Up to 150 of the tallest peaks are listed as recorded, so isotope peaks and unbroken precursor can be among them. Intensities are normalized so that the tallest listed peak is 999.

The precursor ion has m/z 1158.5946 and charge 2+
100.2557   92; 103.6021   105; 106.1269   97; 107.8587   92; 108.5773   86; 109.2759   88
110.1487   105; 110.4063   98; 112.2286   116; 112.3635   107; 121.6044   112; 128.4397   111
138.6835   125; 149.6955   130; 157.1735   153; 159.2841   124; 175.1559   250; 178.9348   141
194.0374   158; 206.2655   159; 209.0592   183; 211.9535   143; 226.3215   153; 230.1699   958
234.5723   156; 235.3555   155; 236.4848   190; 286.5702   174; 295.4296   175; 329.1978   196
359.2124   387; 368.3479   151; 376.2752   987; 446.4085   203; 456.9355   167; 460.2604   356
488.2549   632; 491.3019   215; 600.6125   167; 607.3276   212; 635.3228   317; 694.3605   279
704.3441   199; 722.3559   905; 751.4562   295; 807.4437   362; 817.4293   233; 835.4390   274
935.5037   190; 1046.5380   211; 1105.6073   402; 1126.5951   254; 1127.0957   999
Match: (tmt)-EEFSIM(ox)QTPAGELFDK(tmt)
Conf.: 99%
PTMs: a TMT 6/10/11-plex tag on the N-terminus, oxidation on M6 and a TMT 6/10/11-plex tag on K16 | Molecular formula: C98[13C]8H164N20[15N]2O33S | Theoretical neutral mass: 2315.1761 Da | Share of listed intensity explained: 56% | From protein: Stalled ribosome sensor GCN1 (Gcn1, E9PVA8) | Residues: 761-776 | Observed mass: 2315.175 Da | Residues whose order the peaks leave open: M6-T8, P9-E12, L13-F14
Assigned peaks: 230.1699 is tag ion, 359.2124 is b1, 376.2752 is y1, 460.2604 is a2, 488.2549 is b2, 491.3019 is y2, 607.3276 is a3, 635.3228 is b3, 694.3605 is a4, 704.3441 is b4-H2O, 722.3559 is b4, 751.4562 is y4, 807.4437 is a5, 817.4293 is b5-H2O, 835.4390 is b5, 1046.5380 is b7-CH4SO, 1105.6073 is y8, 1126.5951 is precursor-CH4SO 2+

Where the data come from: Sample: Mus musculus. Sample conditions: strain: C57BL/6J; genotype: wild type. Digestion: trypsin. Mass spectrometer used: Orbitrap Fusion Lumos.